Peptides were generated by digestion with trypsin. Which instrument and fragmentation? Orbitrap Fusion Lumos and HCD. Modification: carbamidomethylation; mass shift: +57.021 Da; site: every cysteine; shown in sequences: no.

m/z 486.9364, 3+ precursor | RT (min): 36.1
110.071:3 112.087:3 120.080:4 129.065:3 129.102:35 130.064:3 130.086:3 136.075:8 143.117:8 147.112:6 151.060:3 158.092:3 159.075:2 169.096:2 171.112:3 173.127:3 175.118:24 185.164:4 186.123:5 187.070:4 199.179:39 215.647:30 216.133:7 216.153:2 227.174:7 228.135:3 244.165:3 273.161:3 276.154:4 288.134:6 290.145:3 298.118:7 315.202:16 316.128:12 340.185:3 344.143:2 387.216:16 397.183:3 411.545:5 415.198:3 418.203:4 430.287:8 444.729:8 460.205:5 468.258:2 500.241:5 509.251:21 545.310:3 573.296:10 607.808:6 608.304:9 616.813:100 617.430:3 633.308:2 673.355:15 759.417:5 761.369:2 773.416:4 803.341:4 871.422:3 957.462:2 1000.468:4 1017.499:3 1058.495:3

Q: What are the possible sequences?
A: LISKEDVEDVRR
Confidence: 0.99
Other contenders: none in contention

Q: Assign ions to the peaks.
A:
- R-NH3 immonium, 112.087
- y_1-NH3, 158.092
- y_1, 175.118
- a_2, 199.179
- y_3(2+), 215.647
- internal SK, 216.133
- b_2, 227.174
- y_4(2+), 273.161
- internal EDV, 344.143
- y_6(2+), 387.216
- y_10(3+), 411.545
- y_3, 430.287
- y_7(2+), 444.729
- internal SKED, 460.205
- y_8-H2O(2+), 500.241
- y_8(2+), 509.251
- y_4, 545.310
- y_9(2+), 573.296
- y_10-H2O(2+), 607.808
- y_10-NH3(2+), 608.304
- y_10(2+), 616.813
- y_11(2+), 673.355
- y_6, 773.416
- y_7-NH3, 871.422
- y_8-NH3, 1000.468
- y_8, 1017.499